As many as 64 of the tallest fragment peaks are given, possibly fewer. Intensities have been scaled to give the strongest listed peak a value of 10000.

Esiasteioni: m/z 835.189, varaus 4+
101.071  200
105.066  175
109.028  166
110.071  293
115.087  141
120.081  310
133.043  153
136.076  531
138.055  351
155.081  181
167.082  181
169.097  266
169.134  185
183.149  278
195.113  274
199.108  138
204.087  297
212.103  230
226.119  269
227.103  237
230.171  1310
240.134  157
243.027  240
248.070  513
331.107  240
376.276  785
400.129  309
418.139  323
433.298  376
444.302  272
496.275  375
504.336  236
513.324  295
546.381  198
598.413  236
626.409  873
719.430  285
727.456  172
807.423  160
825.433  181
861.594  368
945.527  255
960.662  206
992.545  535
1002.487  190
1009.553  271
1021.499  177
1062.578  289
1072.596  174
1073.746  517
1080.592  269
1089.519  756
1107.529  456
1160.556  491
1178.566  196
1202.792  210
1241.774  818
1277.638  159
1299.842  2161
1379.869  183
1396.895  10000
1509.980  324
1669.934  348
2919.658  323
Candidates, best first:
#1 [TMT6plex]-TLS[Phospho]ITSSGSAVS[Phospho]C[Carbamidomethyl]STIPPELVK[TMT6plex]QK[TMT6plex] (35%)
#2 [TMT6plex]-TLS[Phospho]ITSSGSAVSC[Carbamidomethyl]S[Phospho]TIPPELVK[TMT6plex]QK[TMT6plex] (25%)
#3 [TMT6plex]-TLS[Phospho]ITSS[Phospho]GSAVSC[Carbamidomethyl]STIPPELVK[TMT6plex]QK[TMT6plex] (10%)
#4 [TMT6plex]-TLS[Phospho]ITSSGS[Phospho]AVSC[Carbamidomethyl]STIPPELVK[TMT6plex]QK[TMT6plex] (10%)
Same sequence; the site is what is uncertain.
What each peak is (top candidate): 1396.895 -> y8 | 1299.842 -> y7 | 230.171 -> cleaved tag | 626.409 -> b4-98 | 376.276 -> y1 | 1073.746 -> y5 | 248.070 -> int C[Carbamidomethyl]S | 861.594 -> y3 | 1509.980 -> y9 | 513.324 -> b3-98 | 1062.578 -> y14(2+) | 195.113 -> int PP | 444.302 -> b2 | 227.103 -> int PE | 504.336 -> y2 | 1202.792 -> y6 | 960.662 -> y4 | 101.071 -> imm. Q | 1379.869 -> y8-17 | 825.433 -> b5 | 727.456 -> b5-98 | 807.423 -> b5-18 | 133.043 -> imm. C(cam) | 199.108 -> int PE-28

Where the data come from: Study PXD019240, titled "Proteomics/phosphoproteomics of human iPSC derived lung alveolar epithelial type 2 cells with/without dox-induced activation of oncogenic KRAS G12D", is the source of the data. The sample under study is from Homo sapiens. Recorded for this sample: strain: iPSC line with NKX2-1 GFP and SFTPC tdTomato reporters; material: iPSC-derived alveolar epithelial type 2 cells; genotype: doxycycline-inducible KRAS G12D in AAVS1; extract: phosphopeptide enrichment; tmt mix: doxycycline vs vehicle. The proteins underwent trypsin digestion. Acquired on Q Exactive HF-X. The software merged each recognised isotope cluster into one peak at charge 1.